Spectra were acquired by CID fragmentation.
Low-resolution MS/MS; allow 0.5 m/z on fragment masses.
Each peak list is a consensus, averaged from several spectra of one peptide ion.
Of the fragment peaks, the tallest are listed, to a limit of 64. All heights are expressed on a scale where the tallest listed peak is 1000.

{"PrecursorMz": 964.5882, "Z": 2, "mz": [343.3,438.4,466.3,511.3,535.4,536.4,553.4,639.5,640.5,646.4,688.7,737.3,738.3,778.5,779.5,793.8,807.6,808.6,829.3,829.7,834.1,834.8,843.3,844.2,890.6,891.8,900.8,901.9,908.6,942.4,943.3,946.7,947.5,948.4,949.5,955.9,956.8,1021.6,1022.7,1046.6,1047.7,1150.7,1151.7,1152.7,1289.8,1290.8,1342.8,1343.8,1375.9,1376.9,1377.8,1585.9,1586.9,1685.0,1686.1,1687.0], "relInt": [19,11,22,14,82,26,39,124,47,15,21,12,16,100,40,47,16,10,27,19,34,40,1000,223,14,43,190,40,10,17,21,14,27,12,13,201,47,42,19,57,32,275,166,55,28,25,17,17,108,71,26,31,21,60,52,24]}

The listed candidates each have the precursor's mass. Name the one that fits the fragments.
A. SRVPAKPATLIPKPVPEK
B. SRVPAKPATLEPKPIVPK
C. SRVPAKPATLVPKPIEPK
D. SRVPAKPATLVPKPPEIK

B, that is, SRVPAKPATLEPKPIVPK. Counting the matched b and y ions gives 13 for A, 18 for B, 14 for C and 14 for D.

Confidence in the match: confident
Explained peaks:
553.4 → y5
778.5 → y7
1289.8 → y12
511.3 → b5
639.5 → b6
908.6 → b9
1021.6 → b10
1150.7 → b11
1375.9 → b13
535.4 → y5-H2O
843.3 → y16^2 or b16^2
955.9 → p-H2O^2
640.5 → b6+i
1022.7 → b10+i
1151.7 → b11+i
1290.8 → y12+i
1376.9 → b13+i